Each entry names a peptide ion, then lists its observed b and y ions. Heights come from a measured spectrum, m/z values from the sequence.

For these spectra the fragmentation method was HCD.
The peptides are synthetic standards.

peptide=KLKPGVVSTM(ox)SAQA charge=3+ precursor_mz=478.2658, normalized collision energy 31
picco 218.114 int. 53 y2+,
picco 242.186 int. 19 b2+,
picco 370.281 int. 13 b3+,
picco 455.790 int. 31 b9++,
picco 529.307 int. 59 b10++,
picco 572.823 int. 100 b11++,
picco 608.342 int. 47 b12++,
picco 623.424 int. 11 b6+,
picco 672.371 int. 11 b13++,
picco 722.492 int. 14 b7+,
picco 809.524 int. 6 b8+,
picco 910.572 int. 6 b9+

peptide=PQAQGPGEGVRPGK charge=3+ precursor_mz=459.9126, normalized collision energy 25
picco 147.113 int. 6 y1+,
picco 204.134 int. 2 y2+,
picco 226.119 int. 44 b2+,
picco 297.156 int. 17 b3+,
picco 301.187 int. 14 y3+,
picco 307.193 int. 21 y6++,
picco 371.714 int. 8 y7++,
picco 425.214 int. 18 b4+,
picco 448.751 int. 29 y9++,
picco 457.288 int. 13 y4+,
picco 477.262 int. 50 y10++,
picco 482.236 int. 47 b5+,
picco 539.275 int. 12 b11++,
picco 541.291 int. 15 y11++,
picco 556.357 int. 11 y5+,
picco 576.810 int. 100 y12++,
picco 613.378 int. 65 y6+,
picco 616.313 int. 10 b13++,
picco 636.310 int. 12 b7+,
picco 640.839 int. 30 y13++,
picco 742.421 int. 13 y7+,
picco 765.353 int. 4 b8+,
picco 799.442 int. 28 y8+,
picco 822.374 int. 3 b9+,
picco 896.495 int. 5 y9+,
picco 953.516 int. 11 y10+

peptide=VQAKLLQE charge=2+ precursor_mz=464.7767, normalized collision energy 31
picco 148.060 int. 43 y1+,
picco 228.134 int. 58 b2+,
picco 276.119 int. 20 y2+,
picco 389.203 int. 11 y3+,
picco 540.350 int. 14 b5+,
picco 630.382 int. 29 y5+,
picco 653.434 int. 15 b6+,
picco 701.419 int. 100 y6+,
picco 829.478 int. 25 y7+

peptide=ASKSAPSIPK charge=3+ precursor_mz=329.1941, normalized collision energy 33
picco 147.113 int. 22 y1+,
picco 159.076 int. 4 b2+,
picco 244.166 int. 100 y2+,
picco 271.171 int. 6 y5++,
picco 287.171 int. 5 b3+,
picco 315.166 int. 2 b7++,
picco 357.250 int. 5 y3+,
picco 374.203 int. 9 b4+,
picco 444.282 int. 7 y4+,
picco 445.241 int. 13 b5+,
picco 541.334 int. 5 y5+,
picco 629.325 int. 1 b7+,
picco 699.404 int. 3 y7+

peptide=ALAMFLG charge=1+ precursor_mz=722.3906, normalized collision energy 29
picco 185.128 int. 7 b2+,
picco 189.123 int. 8 y2+,
picco 256.166 int. 41 b3+,
picco 336.192 int. 12 y3+,
picco 387.206 int. 32 b4+,
picco 467.232 int. 13 y4+,
picco 534.274 int. 100 b5+,
picco 538.269 int. 7 y5+,
picco 647.359 int. 57 b6+

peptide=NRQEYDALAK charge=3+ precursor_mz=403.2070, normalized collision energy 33
picco 147.113 int. 38 y1+,
picco 166.121 int. 1 y3++,
picco 200.109 int. 4 b3++,
picco 218.150 int. 67 y2+,
picco 264.630 int. 3 b4++,
picco 271.151 int. 31 b2+,
picco 331.234 int. 27 y3+,
picco 340.684 int. 1 y6++,
picco 399.210 int. 40 b3+,
picco 402.271 int. 34 y4+,
picco 517.298 int. 50 y5+,
picco 528.253 int. 100 b4+,
picco 680.361 int. 10 y6+,
picco 691.316 int. 6 b5+,
picco 806.343 int. 11 b6+,
picco 877.380 int. 3 b7+